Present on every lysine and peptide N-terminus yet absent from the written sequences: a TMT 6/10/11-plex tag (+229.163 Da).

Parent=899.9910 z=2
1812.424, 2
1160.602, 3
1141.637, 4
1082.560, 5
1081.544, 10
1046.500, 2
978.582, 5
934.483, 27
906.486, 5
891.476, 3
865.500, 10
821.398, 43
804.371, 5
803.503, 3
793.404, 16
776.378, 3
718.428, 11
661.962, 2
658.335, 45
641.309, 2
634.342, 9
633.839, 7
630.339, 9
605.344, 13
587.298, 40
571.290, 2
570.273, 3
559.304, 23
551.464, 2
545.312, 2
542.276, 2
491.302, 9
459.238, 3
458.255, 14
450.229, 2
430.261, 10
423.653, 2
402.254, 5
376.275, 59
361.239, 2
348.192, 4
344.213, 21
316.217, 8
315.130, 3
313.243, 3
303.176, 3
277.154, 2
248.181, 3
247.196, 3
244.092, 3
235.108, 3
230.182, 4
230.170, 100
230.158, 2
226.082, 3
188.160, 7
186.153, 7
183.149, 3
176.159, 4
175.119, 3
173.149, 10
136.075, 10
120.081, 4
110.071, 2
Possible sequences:
1. NNEAYLFINDK [99%]
Elemental formula: C76[13C]8H129N17[15N]2O24 | Error: +0.4 ppm | Bonds covered: 10 of 10 | Precursor neutral mass: 1797.967 Da | Order taken from the database: none
Fragment ions:
* 376.28 = y1
* 491.30 = y2
* 605.34 = y3
* 718.43 = y4
* 865.50 = y5
* 978.58 = y6
* 1141.64 = y7
* 344.21 = b1
* 458.26 = b2
* 587.30 = b3
* 658.34 = b4
* 821.40 = b5
* 934.48 = b6
* 1081.54 = b7
* 570.27 = b3-NH3
* 641.31 = b4-NH3
* 804.37 = b5-NH3
* 316.22 = a1
* 430.26 = a2
* 559.30 = a3
* 630.34 = a4
* 793.40 = a5
* 906.49 = a6
* 891.48 = precursor-NH3 2+
* 226.08 = internal-NE-H2O
* 235.11 = internal-AY
* 244.09 = internal-NE
* 277.15 = internal-YL
* 315.13 = internal-NEA
* 348.19 = internal-AYL
* 120.08 = immonium F
* 136.08 = immonium Y
* 230.17 = whole tag

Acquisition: The sample comes from Lathyrus oleraceus subsp. oleraceus. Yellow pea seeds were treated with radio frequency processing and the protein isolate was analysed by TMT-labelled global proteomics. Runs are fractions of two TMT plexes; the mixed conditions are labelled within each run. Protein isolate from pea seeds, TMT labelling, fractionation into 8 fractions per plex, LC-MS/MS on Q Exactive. The sample: material: seed protein isolate. The protein sample was treated with trypsin for digestion. Measured on Q Exactive (HCD).